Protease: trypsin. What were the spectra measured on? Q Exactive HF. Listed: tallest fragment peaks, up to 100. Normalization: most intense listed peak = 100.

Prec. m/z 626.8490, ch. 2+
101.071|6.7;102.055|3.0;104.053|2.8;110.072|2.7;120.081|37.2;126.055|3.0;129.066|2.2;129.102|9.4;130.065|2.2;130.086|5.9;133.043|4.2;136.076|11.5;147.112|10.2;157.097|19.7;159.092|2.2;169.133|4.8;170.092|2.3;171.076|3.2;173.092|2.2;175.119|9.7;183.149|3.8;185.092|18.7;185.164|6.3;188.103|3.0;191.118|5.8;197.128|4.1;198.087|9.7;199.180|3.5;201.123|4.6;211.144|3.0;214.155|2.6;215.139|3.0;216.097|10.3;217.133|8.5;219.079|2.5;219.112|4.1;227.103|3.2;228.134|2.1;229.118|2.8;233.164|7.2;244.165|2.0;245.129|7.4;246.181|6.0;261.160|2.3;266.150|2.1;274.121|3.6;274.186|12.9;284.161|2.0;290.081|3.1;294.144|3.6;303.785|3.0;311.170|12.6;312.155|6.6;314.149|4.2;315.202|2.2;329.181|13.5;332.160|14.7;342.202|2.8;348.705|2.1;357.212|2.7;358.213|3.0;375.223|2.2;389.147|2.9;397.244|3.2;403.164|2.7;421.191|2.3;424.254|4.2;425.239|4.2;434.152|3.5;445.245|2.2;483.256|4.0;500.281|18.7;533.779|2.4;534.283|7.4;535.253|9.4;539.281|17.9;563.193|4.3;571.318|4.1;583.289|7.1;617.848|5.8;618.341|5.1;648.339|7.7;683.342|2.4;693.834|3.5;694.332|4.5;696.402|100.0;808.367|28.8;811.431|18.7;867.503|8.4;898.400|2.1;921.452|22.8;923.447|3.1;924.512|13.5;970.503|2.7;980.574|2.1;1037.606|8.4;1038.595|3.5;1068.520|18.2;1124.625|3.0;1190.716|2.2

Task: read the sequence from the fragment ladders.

From precursor m/z 626.8490 and charge 2+, the neutral mass comes to 1251.683 Da.

y ions in order from the C-terminus, measured from water plus a proton (19.018):
y1 175.119: +156.101 = R
y2 274.186: +99.067 = V
y4 500.281: +226.095 = possibly E + P (order not shown)
y6 696.402: +196.121 = possibly P + V (order not shown)
y7 811.431: +115.029 = D
y8 924.512: +113.081 = L/I
y9 1037.606: +113.094 = L/I
y10 1124.625: +87.019 = S
Subtract the last y ion from the whole peptide (MH+): 128.07 = Q

b ladder (N-terminus first), start = proton (1.007):
b2 216.097: +215.090 = possibly N + T, or Q + S (order not shown)
b3 329.181: +113.084 = L/I

Partial sequence: QSLLD[gap 196.121][gap 226.095]VR. L is written for L/I.

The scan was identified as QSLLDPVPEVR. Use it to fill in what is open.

196.121 Da is PV, whose residues add up to 196.121.
226.095 Da is PE, whose residues add up to 226.095.
Calculated mass 1251.682 Da; observed 1251.683 Da.

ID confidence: 0.99
Identified fragments:
mz,ion
101.071,a1
102.055,E immonium
175.119,y1
188.103,a2
198.087,b2-H2O
216.097,b2
274.186,y2
311.170,b3-H2O
312.155,b3-NH3
329.181,b3
342.202,int(LLD)
348.705,y6²⁺
424.254,b4-H2O
425.239,b4-NH3
483.256,y4-NH3
500.281,y4
539.281,b5-H2O
617.848,prec-H2O²⁺
696.402,y6
811.431,y7
924.512,y8
1037.606,y9
1124.625,y10
Looks chimeric with: SPFLC[+57.0215]IC[+57.0215]EVK (2+), giving y1 147.112, b2 185.092, y2 246.181, b3 332.160, y3 375.223, b4 445.245, y4 535.253, y5 648.339, y6 808.367, y7 921.452, y8 1068.520